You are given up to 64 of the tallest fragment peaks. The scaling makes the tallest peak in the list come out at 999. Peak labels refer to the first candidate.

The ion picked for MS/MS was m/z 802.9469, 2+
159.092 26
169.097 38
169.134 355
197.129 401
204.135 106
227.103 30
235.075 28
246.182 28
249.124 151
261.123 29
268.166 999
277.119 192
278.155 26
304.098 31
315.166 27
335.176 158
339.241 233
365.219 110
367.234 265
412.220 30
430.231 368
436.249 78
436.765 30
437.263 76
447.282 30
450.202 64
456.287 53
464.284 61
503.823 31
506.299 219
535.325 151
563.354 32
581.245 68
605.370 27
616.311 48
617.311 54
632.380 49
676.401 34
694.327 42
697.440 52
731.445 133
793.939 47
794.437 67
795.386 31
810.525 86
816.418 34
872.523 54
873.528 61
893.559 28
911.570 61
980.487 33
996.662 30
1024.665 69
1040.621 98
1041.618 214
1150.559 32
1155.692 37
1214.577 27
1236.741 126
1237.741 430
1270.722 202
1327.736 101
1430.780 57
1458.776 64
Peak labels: {"1270.722": "b11", "335.176": "y3", "1327.736": "b12", "810.525": "b7", "1024.665": "b9", "581.245": "y5", "794.437": "precursor-17^2", "450.202": "y4", "1458.776": "b13", "911.570": "b8", "1430.780": "y13-18", "456.287": "b4", "697.440": "b6", "793.939": "precursor-18^2", "694.327": "y6", "1155.692": "b10", "795.386": "y7", "304.098": "internal-MDG", "503.823": "b9-18^2", "447.282": "b8-18^2", "996.662": "a9", "261.123": "y2-17", "893.559": "b8-18", "315.166": "internal-VSQ", "278.155": "y2"}
Sequence: RIVSQLLTLMDGMK - confident, 99%
Modifications: none; Molecular formula: C69H125N19O20S2; Mass error: +0.2 ppm; Explained intensity: 21%; Cleavages seen: 9 of 13; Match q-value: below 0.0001; Protein: vesicle-fusing ATPase (ter94, Q2V0H5); Measured neutral mass: 1603.879 Da; Residues the ladder does not order: R1-S4, Q5-L6

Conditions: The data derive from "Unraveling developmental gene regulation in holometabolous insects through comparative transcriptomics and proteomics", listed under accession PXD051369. Material from Bombyx mori was analysed. The sample: material: whole animal; time: pupa, day 3 post-pupation; stage: pupa. The peptides result from digestion with trypsin. The peptide ions were fragmented by HCD; the mass spectrometer was Orbitrap Exploris 480.